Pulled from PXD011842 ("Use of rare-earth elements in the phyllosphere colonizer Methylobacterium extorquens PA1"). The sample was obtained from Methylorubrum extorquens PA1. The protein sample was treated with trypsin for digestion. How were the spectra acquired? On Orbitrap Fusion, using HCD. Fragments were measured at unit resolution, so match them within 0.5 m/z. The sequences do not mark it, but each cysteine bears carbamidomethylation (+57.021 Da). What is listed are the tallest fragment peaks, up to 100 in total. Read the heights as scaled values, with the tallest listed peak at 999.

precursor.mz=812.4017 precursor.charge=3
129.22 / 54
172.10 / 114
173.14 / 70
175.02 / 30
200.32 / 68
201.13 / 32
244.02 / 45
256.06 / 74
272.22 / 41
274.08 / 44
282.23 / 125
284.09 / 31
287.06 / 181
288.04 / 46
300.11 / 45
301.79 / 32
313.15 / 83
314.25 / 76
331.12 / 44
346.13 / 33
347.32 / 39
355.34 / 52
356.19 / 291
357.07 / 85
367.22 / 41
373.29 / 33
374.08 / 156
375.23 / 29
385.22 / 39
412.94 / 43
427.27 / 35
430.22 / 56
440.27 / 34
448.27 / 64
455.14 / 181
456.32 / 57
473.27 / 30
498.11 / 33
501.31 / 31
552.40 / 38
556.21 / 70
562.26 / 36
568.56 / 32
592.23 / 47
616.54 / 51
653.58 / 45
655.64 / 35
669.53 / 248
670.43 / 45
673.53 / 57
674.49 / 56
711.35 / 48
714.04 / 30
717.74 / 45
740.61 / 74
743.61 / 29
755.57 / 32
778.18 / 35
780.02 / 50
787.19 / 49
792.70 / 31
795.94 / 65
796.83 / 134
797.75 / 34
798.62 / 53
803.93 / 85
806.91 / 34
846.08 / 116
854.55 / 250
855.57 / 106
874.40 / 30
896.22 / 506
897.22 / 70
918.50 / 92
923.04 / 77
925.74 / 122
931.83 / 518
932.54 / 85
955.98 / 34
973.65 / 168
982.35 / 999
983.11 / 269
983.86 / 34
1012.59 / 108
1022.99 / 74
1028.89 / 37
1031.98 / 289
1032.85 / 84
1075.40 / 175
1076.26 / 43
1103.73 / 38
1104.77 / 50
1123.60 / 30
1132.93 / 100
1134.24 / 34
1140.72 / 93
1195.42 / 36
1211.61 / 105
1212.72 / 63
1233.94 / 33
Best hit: [Carbamyl]-GADSVTATVEDDKGKTQQLTAEK
How sure: fairly confident
Competing matches: n/a
Theoretical neutral mass: 2434.1823 Da | Mass error: +0.4 ppm | Explained intensity: 46% | Bonds covered: 12 of 22 | Stretches of unproven order: G1-A2, T8-V9, E10-D12, G14-K15, T16-L19, A21-K23
Identified fragments:
- 172.10: b2
- 287.06: b3
- 347.32: y3
- 356.19: b4-H2O
- 357.07: b4-H2O isotope
- 374.08: b4
- 375.23: b4 isotope
- 430.22: y4-H2O
- 448.27: y4
- 455.14: b5-H2O
- 456.32: b5-H2O isotope
- 473.27: b5
- 556.21: b6-H2O
- 616.54: y11^2+
- 795.94: y14^2+
- 896.22: y16^2+
- 918.50: y8
- 931.83: y17^2+
- 982.35: y18^2+
- 1031.98: y19^2+
- 1075.40: y20^2+
- 1103.73: y10
- 1132.93: y21^2+